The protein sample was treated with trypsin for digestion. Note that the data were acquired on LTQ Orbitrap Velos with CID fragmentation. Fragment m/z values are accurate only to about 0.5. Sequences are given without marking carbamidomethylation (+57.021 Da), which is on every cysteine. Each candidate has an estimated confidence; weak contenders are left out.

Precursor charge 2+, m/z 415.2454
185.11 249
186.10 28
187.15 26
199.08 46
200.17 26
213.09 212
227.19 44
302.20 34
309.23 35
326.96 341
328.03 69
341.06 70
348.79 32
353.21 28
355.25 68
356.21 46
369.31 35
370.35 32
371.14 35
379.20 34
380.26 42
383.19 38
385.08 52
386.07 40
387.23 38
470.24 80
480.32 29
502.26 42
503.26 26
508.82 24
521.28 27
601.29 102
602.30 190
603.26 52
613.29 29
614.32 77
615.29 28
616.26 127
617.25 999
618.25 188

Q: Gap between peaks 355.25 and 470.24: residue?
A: It works out to 114.99, which fits aspartate (D) (residue mass 115.03).

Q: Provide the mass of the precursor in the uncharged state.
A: M = (m/z − 1.00728) × 2 = 828.476 Da.

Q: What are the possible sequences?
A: LVFDGLR[Label:13C(6)15N(4)] (95%)

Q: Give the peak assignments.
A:
y3 355.25
y4 470.24
y5 617.25
b2 213.09
y1 or a2 185.11
y5 M+1 618.25

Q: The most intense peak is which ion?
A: mz=617.25; ion=y5; description=the last 5 residues (FDGLR), charge 1+

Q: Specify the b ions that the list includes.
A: b2.

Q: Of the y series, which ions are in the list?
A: y3, y4 and y5.